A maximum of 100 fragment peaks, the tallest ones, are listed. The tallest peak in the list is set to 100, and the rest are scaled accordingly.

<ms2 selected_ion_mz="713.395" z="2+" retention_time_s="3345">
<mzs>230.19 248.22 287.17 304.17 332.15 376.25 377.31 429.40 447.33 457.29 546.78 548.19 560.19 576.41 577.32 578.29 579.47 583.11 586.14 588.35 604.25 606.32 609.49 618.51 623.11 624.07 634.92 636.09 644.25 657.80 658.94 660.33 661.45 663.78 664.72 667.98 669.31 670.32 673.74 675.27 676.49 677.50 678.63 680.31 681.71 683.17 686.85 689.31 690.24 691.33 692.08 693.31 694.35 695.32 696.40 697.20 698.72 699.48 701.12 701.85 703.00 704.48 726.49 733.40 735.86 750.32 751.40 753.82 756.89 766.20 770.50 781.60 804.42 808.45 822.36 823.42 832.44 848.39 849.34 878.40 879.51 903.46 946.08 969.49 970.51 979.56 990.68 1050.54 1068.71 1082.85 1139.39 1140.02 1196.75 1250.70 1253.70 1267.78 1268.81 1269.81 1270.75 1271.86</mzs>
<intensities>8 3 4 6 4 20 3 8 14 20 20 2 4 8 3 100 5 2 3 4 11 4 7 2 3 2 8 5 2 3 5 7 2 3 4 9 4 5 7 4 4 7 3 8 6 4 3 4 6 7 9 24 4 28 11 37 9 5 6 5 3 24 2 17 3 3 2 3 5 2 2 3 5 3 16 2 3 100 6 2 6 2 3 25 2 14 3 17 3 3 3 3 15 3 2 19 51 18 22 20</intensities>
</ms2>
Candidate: (+229.16)-GK(+42.01)FEDMAK(+229.16) - 0.99
Molecular formula: C58[13C]8H106N12[15N]2O18S; Calculated mass: 1424.7739 Da; Matched intensity: 46%; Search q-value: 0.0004; Precursor neutral mass: 1424.775 Da
Peak assignments:
287.17,b1+
376.25,y1+
377.31,y1+ M+1
447.33,y2+
457.29,b2+
576.41,a3+
578.29,y3+
579.47,y3+ M+1
604.25,b3+
693.31,y4+
694.35,y4+ M+1
704.48,parent-H2O++
733.40,b4+
804.42,y5-H2O+
822.36,y5+
823.42,y5+ M+1
848.39,b5+
849.34,b5+ M+1
969.49,y6+
970.51,y6+ M+1
979.56,b6+
1050.54,b7+

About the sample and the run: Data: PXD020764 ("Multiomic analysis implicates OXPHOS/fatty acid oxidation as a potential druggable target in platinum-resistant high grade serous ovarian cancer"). The specimen is from Homo sapiens. Sample conditions: material: cells; health: high grade serous ovarian cancer; extract: acetyl-lysine peptide enrichment (acetylome); multiplexed conditions: cell line pairs (platinum-sensitive and resistant), carboplatin 8 h, 24 h or vehicle, plus bridge channel. Peptides were produced with trypsin as the protease. MS/MS on Orbitrap Fusion, fragmentation by CID. The fragment scans are low resolution (about ±0.5 m/z).